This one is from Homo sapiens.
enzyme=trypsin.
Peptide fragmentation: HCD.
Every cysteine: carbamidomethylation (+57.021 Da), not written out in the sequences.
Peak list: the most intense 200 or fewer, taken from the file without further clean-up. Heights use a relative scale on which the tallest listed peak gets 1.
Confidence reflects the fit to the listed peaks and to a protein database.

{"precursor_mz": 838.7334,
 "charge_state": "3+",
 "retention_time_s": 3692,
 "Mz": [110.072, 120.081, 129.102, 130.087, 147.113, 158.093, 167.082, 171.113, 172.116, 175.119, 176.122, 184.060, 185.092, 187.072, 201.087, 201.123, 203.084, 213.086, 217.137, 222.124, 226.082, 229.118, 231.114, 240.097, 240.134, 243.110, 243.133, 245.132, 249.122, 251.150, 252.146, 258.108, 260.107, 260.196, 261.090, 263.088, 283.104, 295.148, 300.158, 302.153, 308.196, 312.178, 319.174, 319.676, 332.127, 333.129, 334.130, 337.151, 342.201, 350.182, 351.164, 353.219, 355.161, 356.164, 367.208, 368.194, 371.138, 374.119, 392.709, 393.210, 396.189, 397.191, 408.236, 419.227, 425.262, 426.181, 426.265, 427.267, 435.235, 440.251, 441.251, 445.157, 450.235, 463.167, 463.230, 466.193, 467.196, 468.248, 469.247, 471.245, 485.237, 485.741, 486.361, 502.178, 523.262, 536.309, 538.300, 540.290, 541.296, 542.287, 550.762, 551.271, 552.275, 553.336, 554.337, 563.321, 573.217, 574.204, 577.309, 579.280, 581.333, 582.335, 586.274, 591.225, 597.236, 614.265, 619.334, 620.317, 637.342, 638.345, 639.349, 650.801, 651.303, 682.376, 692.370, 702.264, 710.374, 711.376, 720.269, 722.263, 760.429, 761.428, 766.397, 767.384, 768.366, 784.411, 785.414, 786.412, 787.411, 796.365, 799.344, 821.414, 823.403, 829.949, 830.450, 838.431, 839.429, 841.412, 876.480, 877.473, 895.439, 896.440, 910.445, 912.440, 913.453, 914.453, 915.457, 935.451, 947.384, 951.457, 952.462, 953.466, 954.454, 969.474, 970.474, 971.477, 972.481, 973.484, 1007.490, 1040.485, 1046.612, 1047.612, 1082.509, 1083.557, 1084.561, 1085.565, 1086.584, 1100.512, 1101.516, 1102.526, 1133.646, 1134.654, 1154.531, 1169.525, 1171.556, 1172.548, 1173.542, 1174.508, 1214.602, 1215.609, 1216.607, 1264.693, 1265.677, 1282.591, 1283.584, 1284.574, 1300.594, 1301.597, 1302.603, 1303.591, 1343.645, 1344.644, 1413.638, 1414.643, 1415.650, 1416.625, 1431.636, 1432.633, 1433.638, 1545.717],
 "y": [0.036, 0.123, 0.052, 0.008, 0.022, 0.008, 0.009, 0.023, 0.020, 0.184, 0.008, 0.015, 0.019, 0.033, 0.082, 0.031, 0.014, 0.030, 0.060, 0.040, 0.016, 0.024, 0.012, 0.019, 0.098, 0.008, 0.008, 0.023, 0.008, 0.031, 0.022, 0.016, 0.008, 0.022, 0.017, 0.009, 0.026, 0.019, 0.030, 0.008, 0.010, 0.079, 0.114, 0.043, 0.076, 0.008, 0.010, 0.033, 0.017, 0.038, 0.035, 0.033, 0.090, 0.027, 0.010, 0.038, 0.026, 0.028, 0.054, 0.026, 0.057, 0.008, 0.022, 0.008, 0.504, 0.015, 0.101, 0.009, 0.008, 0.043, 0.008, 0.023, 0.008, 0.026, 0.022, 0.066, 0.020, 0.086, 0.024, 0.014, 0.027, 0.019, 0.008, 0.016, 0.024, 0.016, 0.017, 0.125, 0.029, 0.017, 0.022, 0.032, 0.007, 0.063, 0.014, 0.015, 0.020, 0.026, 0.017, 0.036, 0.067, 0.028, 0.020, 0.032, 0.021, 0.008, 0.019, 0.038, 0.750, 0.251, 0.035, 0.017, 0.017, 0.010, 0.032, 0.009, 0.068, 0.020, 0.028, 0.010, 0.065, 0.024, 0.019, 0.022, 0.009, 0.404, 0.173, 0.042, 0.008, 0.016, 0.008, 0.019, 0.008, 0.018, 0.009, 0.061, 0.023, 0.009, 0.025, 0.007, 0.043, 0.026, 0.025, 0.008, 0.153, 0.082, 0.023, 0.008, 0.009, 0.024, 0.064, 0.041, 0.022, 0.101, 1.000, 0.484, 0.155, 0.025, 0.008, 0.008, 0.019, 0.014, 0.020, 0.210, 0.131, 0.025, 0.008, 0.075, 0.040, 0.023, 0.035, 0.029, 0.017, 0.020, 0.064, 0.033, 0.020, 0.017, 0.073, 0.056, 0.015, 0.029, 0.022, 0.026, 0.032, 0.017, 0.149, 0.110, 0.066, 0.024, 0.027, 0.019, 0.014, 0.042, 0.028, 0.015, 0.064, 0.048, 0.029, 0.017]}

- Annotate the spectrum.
  175.119 (y1 +R); 312.178 (y2 +H); 425.262 (y3 +L); 540.290 (y4 +D); 637.342 (y5 +P); 319.174 (y5²⁺); 784.411 (y6 +F); 392.709 (y6²⁺); 913.453 (y7 +E); 970.474 (y8 +G); 1083.557 (y9 +I); 542.287 (y9²⁺); 1214.602 (y10 +M); 1343.645 (y11 +E); 1545.717 (y13 +MA); 240.134 (b2 +[Gln->pyro-Glu]-QK); 355.161 (b3 +D); 468.248 (b4 +L); 581.333 (b5 +L); 710.374 (b6 +E); 969.474 (b8 +QM); 485.237 (b8²⁺); 1100.512 (b9 +M); 550.762 (b9²⁺); 1171.556 (b10 +A); 586.274 (b10²⁺); 1300.594 (b11 +E); 650.801 (b11²⁺); 1431.636 (b12 +M); 158.093 (y1-NH3); 295.148 (y2-NH3); 408.236 (y3-NH3); 523.262 (y4-NH3); 619.334 (y5-H2O); 620.317 (y5-NH3); 766.397 (y6-H2O); 767.384 (y6-NH3); 895.439 (y7-H2O); 222.124 (b2-H2O); 337.151 (b3-H2O); 450.235 (b4-H2O); 563.321 (b5-H2O); 692.370 (b6-H2O); 821.414 (b7-NH3); 951.457 (b8-H2O); 1082.509 (b9-H2O); 1154.531 (b10-NH3); 1282.591 (b11-H2O); 1413.638 (b12-H2O); 440.251 (a4); 553.336 (a5); 682.376 (a6); 171.113 (int. IG); 185.092 (int. PD-CO); 187.072 (int. GE); 201.087 (int. AE); 201.123 (int. DL-CO); 203.084 (int. MA); 213.086 (int. PD); 217.137 (int. MI-CO); 229.118 (int. DL); 240.097 (int. EQ-H2O); 243.133 (int. LE); 245.132 (int. MI); 251.150 (int. LH); 258.108 (int. EQ); 260.107 (int. QM); 261.090 (int. EM); 263.088 (int. MM); 300.158 (int. IGE); 302.153 (int. MIG); 332.127 (int. MAE); 342.201 (int. DLL); 463.167 (int. MMAE); 463.230 (int. PDLH); 471.245 (int. DLLE); 110.072 (imm. H); 120.081 (imm. F); 176.122 (y1 13C); 319.676 (y5²⁺ 13C); 333.129 (int. MAE 13C); 356.164 (b3 13C); 393.210 (y6²⁺ 13C); 426.265 (y3 13C); 427.267 (y3 13C2); 441.251 (a4 13C); 469.247 (b4 13C); 485.741 (b8²⁺ 13C); 541.296 (y4 13C); 554.337 (a5 13C); 582.335 (b5 13C); 638.345 (y5 13C); 639.349 (y5 13C2); 651.303 (b11²⁺ 13C); 711.376 (b6 13C); 785.414 (y6 13C); 786.412 (y6 13C2); 787.411 (y6 13C3); 896.440 (y7-H2O 13C); 914.453 (y7 13C); 915.457 (y7 13C2); 971.477 (y8 13C); 972.481 (y8 13C2); 973.484 (y8 13C3); 1084.561 (y9 13C); 1085.565 (y9 13C2); 1101.516 (b9 13C); 1102.526 (b9 13C2); 1215.609 (y10 13C); 1216.607 (y10 13C2); 1283.584 (b11-H2O 13C); 1301.597 (b11 13C); 1302.603 (b11 13C2); 1344.644 (y11 13C); 1432.633 (b12 13C); 1433.638 (b12 13C2)

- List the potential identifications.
  [Gln->pyro-Glu]-QKDLLEQMMAEMIGEFPDLHR
Confidence in the match: 99%

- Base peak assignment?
  mz=970.474; ion=y8; description=the last 8 residues (GEFPDLHR), charge 1+

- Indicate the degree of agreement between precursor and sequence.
  m/z (calc) = 838.7324; error = +1.2 ppm.